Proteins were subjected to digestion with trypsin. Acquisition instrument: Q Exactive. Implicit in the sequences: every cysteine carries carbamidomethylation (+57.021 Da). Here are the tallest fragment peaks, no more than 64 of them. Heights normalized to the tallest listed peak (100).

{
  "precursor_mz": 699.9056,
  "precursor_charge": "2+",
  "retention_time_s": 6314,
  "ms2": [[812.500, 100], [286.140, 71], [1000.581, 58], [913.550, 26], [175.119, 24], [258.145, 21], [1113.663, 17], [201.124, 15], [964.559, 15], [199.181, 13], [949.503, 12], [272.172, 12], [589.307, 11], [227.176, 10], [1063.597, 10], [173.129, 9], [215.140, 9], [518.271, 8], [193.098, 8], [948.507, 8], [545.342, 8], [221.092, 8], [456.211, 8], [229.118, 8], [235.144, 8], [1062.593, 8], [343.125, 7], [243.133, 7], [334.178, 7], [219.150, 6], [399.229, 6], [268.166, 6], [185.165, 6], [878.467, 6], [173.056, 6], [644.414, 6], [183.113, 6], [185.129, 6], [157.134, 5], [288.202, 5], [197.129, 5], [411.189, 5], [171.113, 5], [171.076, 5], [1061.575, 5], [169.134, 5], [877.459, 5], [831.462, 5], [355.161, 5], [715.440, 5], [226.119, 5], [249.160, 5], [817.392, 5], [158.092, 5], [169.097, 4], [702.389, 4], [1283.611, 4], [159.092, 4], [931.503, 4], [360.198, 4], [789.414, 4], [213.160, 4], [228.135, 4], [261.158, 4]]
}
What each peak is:
158.092 → y1-NH3
169.097 → internal-PA
171.113 → internal-GL
173.056 → b2
173.129 → internal-LS-CO
175.119 → y1
183.113 → internal-LS-H2O
185.165 → internal-VI-CO
199.181 → internal-LL-CO
201.124 → internal-LS
213.160 → internal-VI
227.176 → internal-LL
258.145 → a3
268.166 → internal-PAV
286.140 → b3
288.202 → y2
399.229 → b4
545.342 → y5
644.414 → y6
715.440 → y7
812.500 → y8
913.550 → y9
1000.581 → y10
1113.663 → y11
Top candidate: DGLLSTPAVSAVIR
Match confidence: near certain, 99%
Other candidates: none
Molecular formula: C61H107N17O20; Precursor mass error: +6.3 ppm; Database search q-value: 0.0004